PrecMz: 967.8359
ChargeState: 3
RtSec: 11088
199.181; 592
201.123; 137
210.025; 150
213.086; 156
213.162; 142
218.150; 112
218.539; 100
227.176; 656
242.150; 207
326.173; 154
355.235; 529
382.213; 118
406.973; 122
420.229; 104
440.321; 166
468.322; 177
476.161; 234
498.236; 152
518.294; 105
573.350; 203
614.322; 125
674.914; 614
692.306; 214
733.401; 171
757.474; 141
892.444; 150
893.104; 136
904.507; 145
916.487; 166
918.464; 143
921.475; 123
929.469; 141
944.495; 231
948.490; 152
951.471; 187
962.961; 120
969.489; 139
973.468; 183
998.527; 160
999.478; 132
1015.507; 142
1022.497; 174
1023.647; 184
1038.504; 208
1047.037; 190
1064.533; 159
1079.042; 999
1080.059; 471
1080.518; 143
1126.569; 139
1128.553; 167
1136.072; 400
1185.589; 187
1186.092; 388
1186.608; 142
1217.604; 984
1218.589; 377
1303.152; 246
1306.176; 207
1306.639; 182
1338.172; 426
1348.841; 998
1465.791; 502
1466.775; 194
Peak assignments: [(199.181, "a2"), (227.176, "b2"), (242.150, "internal LAG"), (326.173, "internal IDP"), (355.235, "b4"), (468.322, "b5"), (573.350, "y6"), (733.401, "y14++"), (757.474, "y8"), (892.444, "b17++"), (904.507, "y9"), (944.495, "y18++"), (1079.042, "y21++"), (1136.072, "y22++"), (1217.604, "y23++"), (1306.176, "y26-CH4SO++"), (1338.172, "y26++"), (1465.791, "y14")]
Likeliest peptide: ILAGLYNPGDGHIDPYSLTM[Oxidation]ALAAGARK
Est. probability: 90%
Other contenders: -
Elemental formula: C129H205N35O39S; Calculated monoisotopic mass: 2900.4855 Da; Precursor mass error: +0.1 ppm; Matched intensity: 43%; Bond coverage: 11 of 27; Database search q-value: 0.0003; Organism: Mus musculus; Observed mass: 2900.486 Da

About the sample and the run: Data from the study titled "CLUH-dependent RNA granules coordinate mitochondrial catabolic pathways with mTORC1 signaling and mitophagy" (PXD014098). Taxonomy: Mus musculus. Recorded for this sample: material: primary hepatocytes; genotype: liver-specific Cluh knockout. Peptides were generated by digestion with trypsin. Recorded with HCD fragmentation (instrument: Q Exactive).